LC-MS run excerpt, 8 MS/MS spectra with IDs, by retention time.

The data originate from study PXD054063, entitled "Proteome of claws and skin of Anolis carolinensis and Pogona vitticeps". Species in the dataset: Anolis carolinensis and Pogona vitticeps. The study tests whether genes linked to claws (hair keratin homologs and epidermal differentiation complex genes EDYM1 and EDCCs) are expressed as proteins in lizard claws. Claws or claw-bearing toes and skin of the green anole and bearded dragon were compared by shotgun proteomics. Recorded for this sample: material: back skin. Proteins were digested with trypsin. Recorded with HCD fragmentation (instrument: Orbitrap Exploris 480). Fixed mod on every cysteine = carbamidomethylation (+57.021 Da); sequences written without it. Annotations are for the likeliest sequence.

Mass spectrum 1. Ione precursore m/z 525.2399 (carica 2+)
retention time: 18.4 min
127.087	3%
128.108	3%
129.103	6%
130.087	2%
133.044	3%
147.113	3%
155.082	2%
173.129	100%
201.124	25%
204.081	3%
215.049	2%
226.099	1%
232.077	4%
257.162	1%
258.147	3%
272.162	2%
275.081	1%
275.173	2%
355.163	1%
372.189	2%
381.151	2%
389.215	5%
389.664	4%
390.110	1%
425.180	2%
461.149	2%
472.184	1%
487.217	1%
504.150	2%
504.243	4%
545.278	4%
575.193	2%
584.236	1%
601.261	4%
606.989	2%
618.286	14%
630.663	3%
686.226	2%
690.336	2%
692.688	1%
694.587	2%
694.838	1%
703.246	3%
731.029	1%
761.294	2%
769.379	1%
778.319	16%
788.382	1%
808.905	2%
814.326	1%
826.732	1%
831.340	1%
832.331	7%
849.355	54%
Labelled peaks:
mz,ion
147.113,y1 +K
275.173,y2 +Q
389.215,y3 +N
504.243,y4 +D
618.286,y5 +N
778.319,y6 +C
389.664,y6^2
849.355,y7 +A
425.180,y7^2
201.124,b2 +SI
272.162,b3 +A
129.103,y1-H2O
130.087,y1-NH3
257.162,y2-H2O
258.147,y2-NH3
372.189,y3-NH3
487.217,y4-NH3
601.261,y5-NH3
761.294,y6-NH3
381.151,y6-NH3^2
831.340,y7-H2O
832.331,y7-NH3
173.129,a2
204.081,internal AC-CO
232.077,internal AC
275.081,internal CN
390.110,internal CND
461.149,internal ACND
472.184,internal NDNQ
504.150,internal CNDN
133.044,C(cam) immonium
Leading candidate: SIACNDNQK
Conf.: 0.99
Also possible: n/a

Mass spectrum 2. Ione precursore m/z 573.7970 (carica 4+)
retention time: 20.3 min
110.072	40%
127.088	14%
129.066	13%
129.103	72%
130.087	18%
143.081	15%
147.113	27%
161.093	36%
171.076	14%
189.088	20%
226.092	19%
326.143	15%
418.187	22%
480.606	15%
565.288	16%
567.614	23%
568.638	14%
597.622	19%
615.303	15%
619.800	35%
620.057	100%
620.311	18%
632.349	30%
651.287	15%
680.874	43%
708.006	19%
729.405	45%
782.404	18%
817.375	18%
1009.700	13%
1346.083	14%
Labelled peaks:
mz,ion
147.113,y1 +K
632.349,y11^2
680.874,y12^2 +P
729.405,y13^2 +P
189.088,b2 +TS
651.287,b6
326.143,b6^2
418.187,b8^2 +PS
129.103,y1-H2O
130.087,y1-NH3
171.076,b2-H2O
817.375,b8-H2O
161.093,a2
110.072,H immonium
Leading candidate: TSTSHHPSPPPPTQHVTPMKK
Conf.: 0.90
Also possible: n/a

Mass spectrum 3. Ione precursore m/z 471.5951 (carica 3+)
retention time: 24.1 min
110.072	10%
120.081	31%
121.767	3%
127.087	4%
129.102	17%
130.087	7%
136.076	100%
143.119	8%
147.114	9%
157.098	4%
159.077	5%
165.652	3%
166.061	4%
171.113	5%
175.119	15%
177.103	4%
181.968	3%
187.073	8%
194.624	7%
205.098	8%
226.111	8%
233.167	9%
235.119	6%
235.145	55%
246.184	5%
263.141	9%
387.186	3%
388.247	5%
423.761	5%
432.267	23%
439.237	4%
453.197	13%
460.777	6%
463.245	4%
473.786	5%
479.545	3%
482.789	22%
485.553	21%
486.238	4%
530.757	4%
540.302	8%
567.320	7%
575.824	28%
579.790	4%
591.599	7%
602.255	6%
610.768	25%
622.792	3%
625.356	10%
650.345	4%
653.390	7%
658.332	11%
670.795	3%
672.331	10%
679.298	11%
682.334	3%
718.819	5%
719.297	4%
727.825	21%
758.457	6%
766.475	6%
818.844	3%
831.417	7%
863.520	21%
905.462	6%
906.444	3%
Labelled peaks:
mz,ion
147.114,y1 +K
246.184,y2 +V
653.390,y5 +NRH
766.475,y6 +I
863.520,y7 +P
432.267,y7^2
482.789,y8^2 +T
540.302,y9^2 +D
575.824,y10^2 +A
625.356,y11^2 +V
263.141,b2 +YV
129.102,y1-H2O
130.087,y1-NH3
423.761,y7-NH3^2
473.786,y8-H2O^2
567.320,y10-NH3^2
235.145,a2
143.119,internal VA-CO
159.077,internal AD-CO
171.113,internal VA
187.073,internal AD
110.072,H immonium
136.076,Y immonium
Leading candidate: YVADTPINRHVK
Conf.: 0.99
Also possible: n/a

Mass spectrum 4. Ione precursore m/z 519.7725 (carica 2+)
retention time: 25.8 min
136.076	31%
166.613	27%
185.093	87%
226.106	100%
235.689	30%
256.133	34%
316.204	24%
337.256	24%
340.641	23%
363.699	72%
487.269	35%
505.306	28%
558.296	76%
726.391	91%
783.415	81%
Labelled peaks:
mz,ion
487.269,y5
558.296,y6 +A
726.391,y8 +PA
363.699,y8^2
783.415,y9 +G
185.093,b2 +(ac)-AA
256.133,b3 +A
Leading candidate: (ac)-AAAGPAAGASPR
Conf.: 0.90
Also possible: n/a

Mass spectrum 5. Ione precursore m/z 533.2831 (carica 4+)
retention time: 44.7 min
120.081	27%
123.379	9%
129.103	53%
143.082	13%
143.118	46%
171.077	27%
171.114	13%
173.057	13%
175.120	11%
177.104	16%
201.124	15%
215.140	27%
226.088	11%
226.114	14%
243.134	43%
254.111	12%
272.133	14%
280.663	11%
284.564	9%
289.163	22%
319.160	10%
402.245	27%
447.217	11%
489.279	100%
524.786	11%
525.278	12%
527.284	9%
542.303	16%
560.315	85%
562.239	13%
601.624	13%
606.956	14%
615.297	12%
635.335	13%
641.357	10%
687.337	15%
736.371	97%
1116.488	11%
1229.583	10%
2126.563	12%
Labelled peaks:
mz,ion
175.120,y1 +R
289.163,y2 +N
402.245,y3 +L
489.279,y4 +S
560.315,y5 +A
280.663,y5^2
243.134,b2 +LE
635.335,b12^2
736.371,b14^2 +SD
272.133,y2-NH3
542.303,y5-H2O
1229.583,y12-H2O
615.297,y12-H2O^2
215.140,a2
143.082,internal AA
143.118,internal VA-CO
171.114,internal VA
201.124,internal SL
Leading candidate: LELAEKKAADAESDVASLNR
Conf.: 0.90
Also possible: n/a

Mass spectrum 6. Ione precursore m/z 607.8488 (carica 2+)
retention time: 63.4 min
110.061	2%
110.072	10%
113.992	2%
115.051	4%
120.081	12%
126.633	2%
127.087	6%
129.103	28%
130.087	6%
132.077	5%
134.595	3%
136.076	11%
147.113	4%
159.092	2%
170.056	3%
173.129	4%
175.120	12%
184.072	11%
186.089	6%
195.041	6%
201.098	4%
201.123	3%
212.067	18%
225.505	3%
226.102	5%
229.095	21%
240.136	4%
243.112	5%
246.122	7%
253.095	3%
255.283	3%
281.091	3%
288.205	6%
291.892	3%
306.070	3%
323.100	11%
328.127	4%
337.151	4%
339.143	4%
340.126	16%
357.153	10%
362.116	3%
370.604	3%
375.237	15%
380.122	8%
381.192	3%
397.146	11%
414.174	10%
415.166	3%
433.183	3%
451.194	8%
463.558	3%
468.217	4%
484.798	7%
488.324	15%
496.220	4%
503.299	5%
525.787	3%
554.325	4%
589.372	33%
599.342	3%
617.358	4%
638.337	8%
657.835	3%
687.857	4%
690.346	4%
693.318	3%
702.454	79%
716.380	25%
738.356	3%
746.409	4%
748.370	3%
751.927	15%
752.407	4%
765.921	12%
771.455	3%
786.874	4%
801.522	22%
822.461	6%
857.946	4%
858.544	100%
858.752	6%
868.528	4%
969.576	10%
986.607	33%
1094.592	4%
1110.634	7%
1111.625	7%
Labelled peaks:
mz,ion
175.120,y1 +R
288.205,y2 +I
375.237,y3 +S
488.324,y4 +L
589.372,y5 +T
702.454,y6 +L
801.522,y7 +V
858.544,y8 +G
986.607,y9 +Q
229.095,b2 +NN
357.153,b3 +Q
414.174,b4 +G
969.576,y9-NH3
484.798,y9-H2O^2
212.067,b2-NH3
339.143,b3-H2O
340.126,b3-NH3
397.146,b4-NH3
496.220,b5-NH3
201.098,a2
599.342,precursor-NH3^2
173.129,internal LS-CO
186.089,internal QG
201.123,internal LS
243.112,internal NQ
Leading candidate: NNQGVLTLSIR
Conf.: 0.99
Also possible: n/a

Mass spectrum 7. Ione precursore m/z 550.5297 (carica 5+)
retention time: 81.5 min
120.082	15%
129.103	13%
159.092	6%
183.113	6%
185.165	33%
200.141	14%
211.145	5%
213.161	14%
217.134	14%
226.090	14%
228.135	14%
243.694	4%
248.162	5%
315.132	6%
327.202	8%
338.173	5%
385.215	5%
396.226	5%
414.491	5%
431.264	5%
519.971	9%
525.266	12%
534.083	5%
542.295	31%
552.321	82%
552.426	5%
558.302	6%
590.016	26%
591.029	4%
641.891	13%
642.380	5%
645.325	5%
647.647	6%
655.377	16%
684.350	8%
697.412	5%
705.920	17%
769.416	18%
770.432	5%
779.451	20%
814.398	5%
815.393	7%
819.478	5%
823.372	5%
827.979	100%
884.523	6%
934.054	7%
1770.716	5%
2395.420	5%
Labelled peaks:
mz,ion
248.162,y2 +TK
641.891,y11^2
705.920,y12^2 +Q
779.451,y13^2 +F
519.971,y13^3
827.979,y14^2 +P
552.321,y14^3
884.523,y15^2 +I
590.016,y15^3
934.054,y16^2 +V
542.295,b5
655.377,b6 +I
769.416,b7 +N
385.215,b7^2
129.103,y1-H2O
211.145,b2-NH3
396.226,b4-H2O
525.266,b5-NH3
185.165,internal LV-CO
200.141,internal IN-CO
213.161,internal LV
228.135,internal IN
315.132,internal GEQ
327.202,internal NLV
558.302,internal PFQGK
120.082,F immonium
159.092,W immonium
Leading candidate: KVGEQINLVIPFQGKPRPIVTWTK
Conf.: 0.90
Also possible: n/a

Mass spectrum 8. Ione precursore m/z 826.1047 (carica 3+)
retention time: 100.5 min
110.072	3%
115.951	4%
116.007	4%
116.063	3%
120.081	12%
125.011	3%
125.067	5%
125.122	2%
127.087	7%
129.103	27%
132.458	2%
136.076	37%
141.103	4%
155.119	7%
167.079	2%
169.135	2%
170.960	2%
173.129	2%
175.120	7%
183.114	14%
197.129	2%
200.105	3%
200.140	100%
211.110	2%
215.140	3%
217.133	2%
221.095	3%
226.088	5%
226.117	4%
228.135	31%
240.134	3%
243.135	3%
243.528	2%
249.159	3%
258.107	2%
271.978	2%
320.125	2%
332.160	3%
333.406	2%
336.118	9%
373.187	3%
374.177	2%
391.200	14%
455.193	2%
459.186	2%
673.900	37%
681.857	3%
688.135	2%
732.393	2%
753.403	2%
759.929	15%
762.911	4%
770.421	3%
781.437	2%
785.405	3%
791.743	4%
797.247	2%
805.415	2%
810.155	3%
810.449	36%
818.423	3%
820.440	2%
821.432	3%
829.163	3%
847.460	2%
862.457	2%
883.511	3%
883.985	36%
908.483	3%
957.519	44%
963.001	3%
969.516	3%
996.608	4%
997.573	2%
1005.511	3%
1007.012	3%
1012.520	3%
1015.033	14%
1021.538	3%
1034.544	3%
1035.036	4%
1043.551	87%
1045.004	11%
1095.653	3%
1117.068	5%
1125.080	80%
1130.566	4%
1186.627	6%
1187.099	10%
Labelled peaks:
mz,ion
175.120,y1 +R
673.900,y11^2
759.929,y13^2 +GD
810.449,y14^2 +T
883.985,y15^2 +F
957.519,y16^2 +F
1015.033,y17^2 +D
1043.551,y18^2 +G
1125.080,y19^2 +Y
228.135,b2 +NL
391.200,b3 +Y
883.511,y7-NH3
996.608,y8-NH3
1034.544,y18-H2O^2
1035.036,y18-NH3^2
211.110,b2-NH3
373.187,b3-H2O
374.177,b3-NH3
200.140,a2
197.129,internal TI-H2O
215.140,internal TI
221.095,internal YG
320.125,internal GDF
336.118,internal YGD
120.081,F immonium
136.076,Y immonium
Leading candidate: NLYGDFFTGDAYVILNTIRQR
Conf.: 0.90
Also possible: n/a